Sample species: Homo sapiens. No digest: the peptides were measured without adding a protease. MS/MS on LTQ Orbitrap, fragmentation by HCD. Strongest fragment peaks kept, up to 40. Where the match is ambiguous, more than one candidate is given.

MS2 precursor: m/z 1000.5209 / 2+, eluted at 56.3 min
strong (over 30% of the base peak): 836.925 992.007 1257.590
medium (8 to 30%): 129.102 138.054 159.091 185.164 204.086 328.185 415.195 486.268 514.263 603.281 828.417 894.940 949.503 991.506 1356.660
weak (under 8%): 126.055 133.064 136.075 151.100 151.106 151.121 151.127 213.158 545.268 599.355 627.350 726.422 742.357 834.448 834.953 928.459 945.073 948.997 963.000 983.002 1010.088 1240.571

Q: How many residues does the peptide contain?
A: Residue count: 17.

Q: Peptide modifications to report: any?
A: None to report.

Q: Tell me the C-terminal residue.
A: Glycine, G.

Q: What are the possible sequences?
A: VIDWLVSNQSVRNRQEG, probability 99%

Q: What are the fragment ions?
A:
159.09  imm W
185.16  a2
213.16  b2
328.19  b3
415.20  int IDW
486.27  a4
514.26  b4
599.36  a5
603.28  y5
627.35  b5
726.42  b6
742.36  y6-NH3
828.42  y14-NH3²⁺
834.45  b14²⁺
834.95  b14²⁺ isotope
836.93  y14²⁺
928.46  y8-NH3
963.00  b16²⁺
991.51  p-H2O²⁺
992.01  p-NH3²⁺
1257.59  y11-NH3
1356.66  y12-NH3

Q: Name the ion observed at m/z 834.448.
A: The identity of the m/z 834.448 peak is b14²⁺: the first 14 residues (VIDWLVSNQSVRNR), charge 2+.